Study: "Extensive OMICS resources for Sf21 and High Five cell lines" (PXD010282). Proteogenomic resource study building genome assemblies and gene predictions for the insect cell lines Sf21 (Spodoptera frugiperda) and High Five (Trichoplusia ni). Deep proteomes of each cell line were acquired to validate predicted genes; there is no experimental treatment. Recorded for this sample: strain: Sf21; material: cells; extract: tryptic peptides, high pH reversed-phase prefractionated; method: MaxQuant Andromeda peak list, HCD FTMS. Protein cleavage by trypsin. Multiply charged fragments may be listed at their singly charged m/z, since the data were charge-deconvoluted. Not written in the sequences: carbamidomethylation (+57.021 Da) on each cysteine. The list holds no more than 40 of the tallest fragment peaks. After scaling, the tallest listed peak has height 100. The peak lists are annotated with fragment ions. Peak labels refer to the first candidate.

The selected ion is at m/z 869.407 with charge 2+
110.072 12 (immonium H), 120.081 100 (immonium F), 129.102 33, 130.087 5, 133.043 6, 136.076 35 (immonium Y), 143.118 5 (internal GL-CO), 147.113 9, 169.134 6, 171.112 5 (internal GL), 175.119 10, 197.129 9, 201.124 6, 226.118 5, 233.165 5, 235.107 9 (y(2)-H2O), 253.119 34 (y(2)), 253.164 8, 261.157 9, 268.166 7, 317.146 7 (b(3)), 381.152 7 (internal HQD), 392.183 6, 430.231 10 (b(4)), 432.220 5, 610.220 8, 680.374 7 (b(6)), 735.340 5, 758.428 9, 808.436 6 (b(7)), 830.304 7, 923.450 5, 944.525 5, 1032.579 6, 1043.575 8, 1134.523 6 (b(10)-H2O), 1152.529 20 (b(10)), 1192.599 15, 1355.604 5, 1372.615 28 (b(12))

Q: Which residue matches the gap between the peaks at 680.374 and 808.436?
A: gap=128.062; residue=glutamine (Q); residue mass=128.059

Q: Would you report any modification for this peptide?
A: No, none to report.

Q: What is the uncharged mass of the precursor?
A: 1736.799 Da. Working: subtract the proton mass 1.00728 from the m/z, then multiply by 2.

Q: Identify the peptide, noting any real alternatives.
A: STQLIHQDNDYGLFS [confident, 99%]

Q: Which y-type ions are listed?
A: y2.

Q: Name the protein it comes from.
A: V-type proton ATPase subunit C (SFRICE_016799, A0A2H1WJA5, Spodoptera frugiperda), residues 297 to 311 (shared; other genes: 1).

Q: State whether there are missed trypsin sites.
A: It has none.

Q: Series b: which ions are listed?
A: b3, b4, b6, b7, b10 and b12.